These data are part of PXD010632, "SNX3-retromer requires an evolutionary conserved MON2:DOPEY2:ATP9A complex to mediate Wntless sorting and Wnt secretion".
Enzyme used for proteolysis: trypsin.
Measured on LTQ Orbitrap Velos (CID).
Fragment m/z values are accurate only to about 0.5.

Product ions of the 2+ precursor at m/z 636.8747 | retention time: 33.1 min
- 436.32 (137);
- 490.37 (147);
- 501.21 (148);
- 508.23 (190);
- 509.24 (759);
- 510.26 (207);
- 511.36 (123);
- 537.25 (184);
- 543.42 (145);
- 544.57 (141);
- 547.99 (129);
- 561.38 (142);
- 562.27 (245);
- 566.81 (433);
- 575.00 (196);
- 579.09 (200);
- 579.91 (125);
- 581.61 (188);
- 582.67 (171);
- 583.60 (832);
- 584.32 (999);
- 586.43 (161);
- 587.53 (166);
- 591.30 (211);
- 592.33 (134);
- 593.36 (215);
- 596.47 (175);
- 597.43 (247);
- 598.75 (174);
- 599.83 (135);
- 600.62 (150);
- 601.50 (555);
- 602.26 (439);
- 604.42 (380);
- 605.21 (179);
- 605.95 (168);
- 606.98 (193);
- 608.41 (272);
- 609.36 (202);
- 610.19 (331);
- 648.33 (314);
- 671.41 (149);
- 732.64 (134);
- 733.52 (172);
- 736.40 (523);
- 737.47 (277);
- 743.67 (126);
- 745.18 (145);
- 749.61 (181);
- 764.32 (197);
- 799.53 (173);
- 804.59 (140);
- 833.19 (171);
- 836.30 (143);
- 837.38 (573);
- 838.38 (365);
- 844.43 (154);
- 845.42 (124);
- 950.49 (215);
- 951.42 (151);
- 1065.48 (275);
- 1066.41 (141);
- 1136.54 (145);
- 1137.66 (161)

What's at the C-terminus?
R, that is, arginine.

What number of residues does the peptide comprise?
12 residues.

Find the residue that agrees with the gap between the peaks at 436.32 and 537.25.
The interval measures 100.93 and matches threonine (T), residue mass 101.05.

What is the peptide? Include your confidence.
K[+8.0142]ADLTVQPVAGR[+10.0083] (confidence 98%)

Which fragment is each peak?
ion	m/z
b4	436.32
y5	509.24
y5 isotope	510.26
b5	537.25
y7	736.40
y7 isotope	737.47
b7	764.32
y8	837.38
y8 isotope	838.38
b8-NH3	844.43
y9	950.49
y9 isotope	951.42
y10	1065.48
y10 isotope	1066.41
y11	1136.54

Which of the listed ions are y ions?
y5, y7, y8, y9, y10 and y11.